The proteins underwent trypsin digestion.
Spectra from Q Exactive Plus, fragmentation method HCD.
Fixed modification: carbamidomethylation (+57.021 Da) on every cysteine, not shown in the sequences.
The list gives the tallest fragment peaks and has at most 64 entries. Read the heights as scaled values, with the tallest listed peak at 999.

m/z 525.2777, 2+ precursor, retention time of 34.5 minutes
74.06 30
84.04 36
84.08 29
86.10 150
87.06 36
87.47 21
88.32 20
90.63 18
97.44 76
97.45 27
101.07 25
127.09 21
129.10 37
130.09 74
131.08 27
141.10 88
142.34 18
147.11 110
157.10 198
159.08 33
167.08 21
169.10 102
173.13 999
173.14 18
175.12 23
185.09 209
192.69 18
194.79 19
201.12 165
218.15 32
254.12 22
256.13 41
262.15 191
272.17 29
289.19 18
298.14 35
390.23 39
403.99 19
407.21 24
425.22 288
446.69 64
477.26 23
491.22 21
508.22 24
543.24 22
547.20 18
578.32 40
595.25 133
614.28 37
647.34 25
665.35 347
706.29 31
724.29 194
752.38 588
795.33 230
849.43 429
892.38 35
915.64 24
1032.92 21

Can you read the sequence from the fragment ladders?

Precursor m/z 525.2777 at 2+ works out to 1048.541 Da neutral mass.

y ions, from the C-terminus, starting at water plus a proton (19.018):
y1 147.11: +128.09 = K
y2 218.15: +71.04 = A
y3 289.19: +71.04 = A
y4 390.23: +101.04 = T
y5 477.26: +87.03 = S
y6 578.32: +101.06 = T
y7 665.35: +87.03 = S
y8 752.38: +87.03 = S
y9 849.43: +97.05 = P
From the last y ion to the whole peptide (MH+): 200.12 = a mass that would fit L/I + S, or T + V

Combined: [200.12]PSSTSTAAK. These steps give only the mass of each gap.

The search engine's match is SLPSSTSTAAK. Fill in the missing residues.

200.12 Da is SL, whose residues add up to 200.116.
The whole peptide comes to 1048.540 Da, against 1048.541 measured.

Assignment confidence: confident
What each peak is:
74.06: immonium T
84.08: immonium K-NH3
86.10: immonium L/I
129.10: y1-H2O
130.09: y1-NH3
147.11: y1
157.10: int(PS-CO)
167.08: int(PS-H2O)
173.13: a2
185.09: int(PS)
201.12: b2
218.15: y2
289.19: y3
390.23: y4
425.22: y9++
477.26: y5
578.32: y6
647.34: y7-H2O
665.35: y7
752.38: y8
849.43: y9